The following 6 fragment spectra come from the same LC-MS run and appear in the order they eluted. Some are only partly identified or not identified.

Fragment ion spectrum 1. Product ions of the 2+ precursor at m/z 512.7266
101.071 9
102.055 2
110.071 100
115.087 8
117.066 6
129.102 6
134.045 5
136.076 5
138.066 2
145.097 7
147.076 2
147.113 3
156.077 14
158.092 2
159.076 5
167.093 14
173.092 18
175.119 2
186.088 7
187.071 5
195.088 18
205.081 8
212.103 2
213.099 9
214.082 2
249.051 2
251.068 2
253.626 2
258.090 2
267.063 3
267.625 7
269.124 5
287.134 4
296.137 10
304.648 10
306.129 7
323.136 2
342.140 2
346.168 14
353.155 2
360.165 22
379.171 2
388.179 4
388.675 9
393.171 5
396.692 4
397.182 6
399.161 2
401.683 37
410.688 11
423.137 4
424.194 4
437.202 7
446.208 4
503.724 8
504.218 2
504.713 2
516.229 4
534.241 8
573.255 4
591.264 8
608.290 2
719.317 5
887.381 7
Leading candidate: HGTTHGQTAD (confidence 99%)
Theoretical neutral mass: 1023.4370 Da
Mass error: +1.6 ppm
Protein: Filaggrin-2 (FLG2, Q5D862)
Residues: 1994-2003
Peaks accounted for: 101.071 = immonium Q, 110.071 = immonium H, 134.045 = y1, 145.097 = internal TA-CO, 158.092 = internal GQ-CO, 159.076 = internal GT, 167.093 = a2, 173.092 = internal TA, 186.088 = internal GQ, 187.071 = y2-H2O, 195.088 = b2, 205.081 = y2, 267.625 = b5++, 287.134 = b6-H2O++, 296.137 = b3, 306.129 = y3, 360.165 = b7++, 379.171 = b4-H2O, 397.182 = b4, 401.683 = b8-H2O++, 410.688 = b8++, 424.194 = internal THGQ, 437.202 = b9-H2O++, 446.208 = b9++, 503.724 = p-H2O++, 504.218 = p-NH3++, 516.229 = b5-H2O, 534.241 = b5, 573.255 = b6-H2O, 591.264 = b6, 719.317 = b7, 887.381 = y9

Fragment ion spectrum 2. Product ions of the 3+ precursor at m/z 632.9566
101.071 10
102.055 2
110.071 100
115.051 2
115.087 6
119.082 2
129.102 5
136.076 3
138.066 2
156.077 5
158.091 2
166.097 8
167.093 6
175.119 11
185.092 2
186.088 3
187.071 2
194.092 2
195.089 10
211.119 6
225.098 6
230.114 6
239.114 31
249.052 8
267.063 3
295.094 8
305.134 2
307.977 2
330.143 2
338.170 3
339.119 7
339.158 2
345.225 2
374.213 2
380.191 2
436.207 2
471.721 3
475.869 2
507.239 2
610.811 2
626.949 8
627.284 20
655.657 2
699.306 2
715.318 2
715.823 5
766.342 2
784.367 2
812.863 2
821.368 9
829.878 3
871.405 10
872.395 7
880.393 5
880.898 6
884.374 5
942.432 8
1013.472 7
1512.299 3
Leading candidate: HTQTSSGGQAASSH(cam)EQAR (confidence 60%); else HTQTSSGGQAASSHE(cam)QAR (confidence 15%)
The peaks do not settle the modification site.
Peaks accounted for (top candidate): 101.071 = immonium Q, 102.055 = immonium E, 110.071 = immonium H, 115.051 = internal GG, 158.091 = y1-NH3, 175.119 = y1, 186.088 = internal GQ, 211.119 = a2, 230.114 = internal TQ, 239.114 = b2, 330.143 = internal SGGQ, 374.213 = y3, 436.207 = y7++, 471.721 = y8++, 507.239 = y9++, 626.949 = p-H2O+++, 627.284 = p-NH3+++, 699.306 = b7, 715.318 = y14++, 784.367 = y6, 821.368 = y16-NH3++, 829.878 = y16++, 871.405 = y7, 880.393 = y17++, 880.898 = y17++ isotope, 884.374 = b9, 942.432 = y8, 1013.472 = y9

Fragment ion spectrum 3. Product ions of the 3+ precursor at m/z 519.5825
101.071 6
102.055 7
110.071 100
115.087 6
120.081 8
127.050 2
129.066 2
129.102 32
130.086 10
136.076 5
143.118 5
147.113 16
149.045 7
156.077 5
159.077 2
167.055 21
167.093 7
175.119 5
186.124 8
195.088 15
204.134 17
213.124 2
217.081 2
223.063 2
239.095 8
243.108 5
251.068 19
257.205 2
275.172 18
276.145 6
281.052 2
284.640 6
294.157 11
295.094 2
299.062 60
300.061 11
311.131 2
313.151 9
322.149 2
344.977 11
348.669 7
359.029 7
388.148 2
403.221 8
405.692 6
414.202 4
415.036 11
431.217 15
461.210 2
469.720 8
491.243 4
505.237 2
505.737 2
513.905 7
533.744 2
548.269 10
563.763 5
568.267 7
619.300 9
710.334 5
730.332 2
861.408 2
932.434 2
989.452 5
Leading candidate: HGVHHGANQAGSEAGK (confidence 99%)
Theoretical neutral mass: 1555.7240 Da
Mass error: +1.1 ppm
Protein: Suprabasin (SBSN, Q6UWP8)
Residues: 136-151
Peaks accounted for: 101.071 = immonium Q, 102.055 = immonium E, 110.071 = immonium H, 129.066 = internal GA, 129.102 = y1-H2O, 130.086 = y1-NH3, 147.113 = y1, 167.093 = a2, 186.124 = y2-H2O, 195.088 = b2, 204.134 = y2, 217.081 = internal SE, 243.108 = internal NQ, 275.172 = y3, 276.145 = b3-H2O, 284.640 = b5++, 294.157 = b3, 313.151 = b6++, 348.669 = b7++, 403.221 = a4, 405.692 = b8++, 431.217 = b4, 461.210 = b9-NH3++, 469.720 = b9++, 491.243 = y5, 505.237 = b10++, 505.737 = b10++ isotope, 513.905 = p-NH3+++, 533.744 = b11++, 548.269 = y6, 563.763 = y12++, 568.267 = b5, 619.300 = y7, 710.334 = y15++, 730.332 = y8-NH3, 861.408 = y9, 932.434 = y10, 989.452 = y11

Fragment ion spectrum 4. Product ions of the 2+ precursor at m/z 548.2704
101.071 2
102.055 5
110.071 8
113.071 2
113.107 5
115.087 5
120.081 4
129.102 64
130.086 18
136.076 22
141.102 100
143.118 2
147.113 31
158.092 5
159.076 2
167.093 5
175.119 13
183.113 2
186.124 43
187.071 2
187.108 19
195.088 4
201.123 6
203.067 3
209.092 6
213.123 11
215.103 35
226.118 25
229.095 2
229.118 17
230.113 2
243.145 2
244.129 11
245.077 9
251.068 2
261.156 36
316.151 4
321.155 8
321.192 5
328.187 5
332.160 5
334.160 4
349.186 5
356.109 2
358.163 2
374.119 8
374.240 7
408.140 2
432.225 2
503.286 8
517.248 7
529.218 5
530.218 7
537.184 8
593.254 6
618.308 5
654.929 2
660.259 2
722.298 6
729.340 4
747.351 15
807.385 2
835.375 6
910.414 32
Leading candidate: (cam)-KYEDEINK (confidence 85%)
Theoretical neutral mass: 1094.5244 Da
Mass error: +1.7 ppm
Peaks accounted for: 102.055 = immonium E, 129.102 = y1-H2O, 130.086 = y1-NH3, 136.076 = immonium Y, 147.113 = y1, 186.124 = b1, 243.145 = y2-H2O, 244.129 = y2-NH3, 261.156 = y2, 321.192 = a2, 332.160 = b2-NH3, 349.186 = b2, 356.109 = internal EDE-H2O, 358.163 = internal DEI, 374.119 = internal EDE, 374.240 = y3, 408.140 = internal YED, 503.286 = y4, 537.184 = internal YEDE, 593.254 = b4, 618.308 = y5, 722.298 = b5, 729.340 = y6-H2O, 747.351 = y6, 807.385 = a6, 835.375 = b6, 910.414 = y7

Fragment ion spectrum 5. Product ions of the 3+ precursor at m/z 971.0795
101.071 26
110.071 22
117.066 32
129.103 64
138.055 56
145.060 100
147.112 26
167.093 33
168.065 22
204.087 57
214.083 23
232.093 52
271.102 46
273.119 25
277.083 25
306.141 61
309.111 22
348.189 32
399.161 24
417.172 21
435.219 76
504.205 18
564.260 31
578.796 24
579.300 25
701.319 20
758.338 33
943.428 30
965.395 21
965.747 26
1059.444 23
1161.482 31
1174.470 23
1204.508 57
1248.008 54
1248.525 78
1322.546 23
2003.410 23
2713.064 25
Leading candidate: SGSGQSSGFGQHGSGSGQSSGFGQH(cam)ESGSGK (confidence 35%)
Peaks accounted for: 101.071 = immonium Q, 110.071 = immonium H, 117.066 = a2, 129.103 = y1-H2O, 145.060 = b2, 147.112 = y1, 214.083 = b3-H2O, 232.093 = b3, 271.102 = b4-H2O, 273.119 = internal SGQ, 348.189 = y4, 399.161 = b5-H2O, 417.172 = b5, 435.219 = y5, 504.205 = b6, 564.260 = y6, 758.338 = y7, 943.428 = y9, 965.395 = p-NH3+++, 1174.470 = b13, 1204.508 = y25++, 1248.008 = y26++

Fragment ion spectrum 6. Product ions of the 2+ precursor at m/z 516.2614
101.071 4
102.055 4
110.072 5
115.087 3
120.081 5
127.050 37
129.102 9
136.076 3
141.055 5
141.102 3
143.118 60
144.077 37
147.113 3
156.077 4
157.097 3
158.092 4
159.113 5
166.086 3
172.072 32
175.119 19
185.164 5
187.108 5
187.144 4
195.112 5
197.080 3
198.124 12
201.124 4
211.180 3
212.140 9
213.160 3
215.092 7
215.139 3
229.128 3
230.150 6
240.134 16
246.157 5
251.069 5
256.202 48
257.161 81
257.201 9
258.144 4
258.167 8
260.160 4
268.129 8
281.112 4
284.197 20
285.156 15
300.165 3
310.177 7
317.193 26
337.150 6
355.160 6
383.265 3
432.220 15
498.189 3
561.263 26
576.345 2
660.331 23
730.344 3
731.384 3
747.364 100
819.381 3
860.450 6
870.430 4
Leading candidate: (cam)-NLSVEDAAR (confidence 85%)
Theoretical neutral mass: 1030.5043 Da
Mass error: +3.8 ppm
Peaks accounted for: 102.055 = immonium E, 144.077 = a1, 158.092 = y1-NH3, 159.113 = internal SV-CO, 172.072 = b1, 175.119 = y1, 187.108 = internal SV, 201.124 = internal LS, 229.128 = y2-NH3, 246.157 = y2, 257.161 = a2, 268.129 = b2-NH3, 285.156 = b2, 300.165 = y3-NH3, 317.193 = y3, 355.160 = b3-NH3, 432.220 = y4, 561.263 = y5, 660.331 = y6, 747.364 = y7, 860.450 = y8

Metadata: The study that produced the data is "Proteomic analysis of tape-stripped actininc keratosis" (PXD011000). Source species: Homo sapiens. The proteins were cleaved with trypsin. How were the spectra acquired? On Q Exactive, using HCD.